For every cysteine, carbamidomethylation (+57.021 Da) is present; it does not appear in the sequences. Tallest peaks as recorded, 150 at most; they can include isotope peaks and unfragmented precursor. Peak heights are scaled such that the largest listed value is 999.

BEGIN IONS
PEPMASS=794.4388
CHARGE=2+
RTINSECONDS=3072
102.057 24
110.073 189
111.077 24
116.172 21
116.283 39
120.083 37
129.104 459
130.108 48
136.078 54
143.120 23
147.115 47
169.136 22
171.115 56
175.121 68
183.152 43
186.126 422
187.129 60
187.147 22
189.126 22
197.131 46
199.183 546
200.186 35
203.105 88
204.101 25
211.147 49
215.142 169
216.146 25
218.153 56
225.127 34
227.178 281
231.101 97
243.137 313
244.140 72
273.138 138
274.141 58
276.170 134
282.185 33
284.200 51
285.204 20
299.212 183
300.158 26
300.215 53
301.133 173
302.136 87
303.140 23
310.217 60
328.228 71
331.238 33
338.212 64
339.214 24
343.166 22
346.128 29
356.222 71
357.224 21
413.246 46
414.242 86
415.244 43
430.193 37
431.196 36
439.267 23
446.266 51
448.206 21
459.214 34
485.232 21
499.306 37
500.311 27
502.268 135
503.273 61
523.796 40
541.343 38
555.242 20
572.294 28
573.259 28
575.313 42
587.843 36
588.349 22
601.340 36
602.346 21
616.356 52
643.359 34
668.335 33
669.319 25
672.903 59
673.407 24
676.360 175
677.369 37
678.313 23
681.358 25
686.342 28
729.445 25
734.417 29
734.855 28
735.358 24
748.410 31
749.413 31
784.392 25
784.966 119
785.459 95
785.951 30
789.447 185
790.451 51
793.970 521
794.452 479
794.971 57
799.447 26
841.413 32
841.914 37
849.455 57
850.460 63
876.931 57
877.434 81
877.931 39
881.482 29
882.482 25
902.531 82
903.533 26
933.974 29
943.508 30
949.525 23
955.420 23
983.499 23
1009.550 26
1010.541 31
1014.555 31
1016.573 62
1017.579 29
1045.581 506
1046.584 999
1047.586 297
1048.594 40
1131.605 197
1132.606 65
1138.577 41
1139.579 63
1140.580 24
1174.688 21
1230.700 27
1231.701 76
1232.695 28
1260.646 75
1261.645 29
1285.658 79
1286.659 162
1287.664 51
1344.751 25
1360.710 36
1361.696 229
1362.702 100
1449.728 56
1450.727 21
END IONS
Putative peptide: IITEN[Deamidated]NIITEDIAK
Reliability: very strong, 98%
Mods: deamidation on N5
Elemental formula: C69H118N16O26
Theoretical neutral mass: 1586.8403 Da
Intensity explained: 27%
Species: Carnobacterium maltaromaticum
Measured neutral mass: 1586.863 Da
Order not shown by the fragments: none
Fragment annotation: 147.115 y1; 218.153 y2; 331.238 y3; 446.266 y4; 575.313 y5; 676.360 y6; 789.447 y7; 902.531 y8; 1016.573 y9; 1131.605 y10; 1260.646 y11; 1361.696 y12; 681.358 y12(2+); 227.178 b2; 328.228 b3; 686.342 b6; 129.104 y1-H2O; 310.217 b3-H2O; 668.335 b6-H2O; 669.319 b6-NH3; 199.183 a2; 300.158 internal DIA; 343.166 internal N[Deamidated]NI; 346.128 internal TEN[Deamidated]; 459.214 internal ITEN[Deamidated]; 102.057 imm(E); 130.108 y1-H2O iso1; 200.186 a2 iso1; 677.369 y6 iso1; 790.451 y7 iso1; 903.533 y8 iso1; 1017.579 y9 iso1; 1132.606 y10 iso1; 1261.645 y11 iso1; 1362.702 y12 iso1

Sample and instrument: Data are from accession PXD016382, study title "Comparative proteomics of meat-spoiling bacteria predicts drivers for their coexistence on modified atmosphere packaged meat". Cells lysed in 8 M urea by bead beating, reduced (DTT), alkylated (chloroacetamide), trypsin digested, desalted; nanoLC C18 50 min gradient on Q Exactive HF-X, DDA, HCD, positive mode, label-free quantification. Recorded for this sample: material: bacterial cells; medium: meat simulation medium; time: exponential growth phase. Protein digestion was performed with trypsin. Fragmentation was carried out by HCD, with Q Exactive HF-X as the instrument.